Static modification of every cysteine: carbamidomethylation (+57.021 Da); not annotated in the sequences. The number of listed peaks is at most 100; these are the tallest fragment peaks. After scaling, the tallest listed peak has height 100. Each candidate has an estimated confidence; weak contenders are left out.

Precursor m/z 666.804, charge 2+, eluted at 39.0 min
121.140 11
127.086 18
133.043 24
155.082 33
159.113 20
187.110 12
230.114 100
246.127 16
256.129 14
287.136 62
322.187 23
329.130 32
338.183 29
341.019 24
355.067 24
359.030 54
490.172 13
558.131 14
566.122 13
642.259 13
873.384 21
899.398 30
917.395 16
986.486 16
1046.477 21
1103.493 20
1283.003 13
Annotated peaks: y2 at 230.11 | y3 at 287.14 | int GP at 155.08 | b3-H2O at 329.13 | b9 at 899.40 | immonium C(cam) at 133.04 | y9 at 873.38 | b10 at 1046.48 | a2 at 159.11 | b11 at 1103.49 | int GP-CO at 127.09 | y10 at 986.49 | b2 at 187.11
Candidates: {"VSCISSHGAFGPN": "99%"}
Monoisotopic mass: 1331.5928 Da
Intensity explained: 60%
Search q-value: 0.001
Residues the ladder does not order: V1-S2, S5-A9, P12-N13

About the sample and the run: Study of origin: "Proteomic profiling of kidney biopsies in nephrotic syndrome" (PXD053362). Source organism: Homo sapiens. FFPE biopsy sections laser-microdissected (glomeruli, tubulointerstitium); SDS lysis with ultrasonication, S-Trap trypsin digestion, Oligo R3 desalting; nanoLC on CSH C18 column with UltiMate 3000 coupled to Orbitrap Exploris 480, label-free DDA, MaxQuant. Experimental condition: material: laser-microdissected kidney biopsy tissue (FFPE); clinical group: idiopathic nephrotic syndrome. The proteins underwent trypsin digestion. Acquisition: HCD on Orbitrap Exploris 480.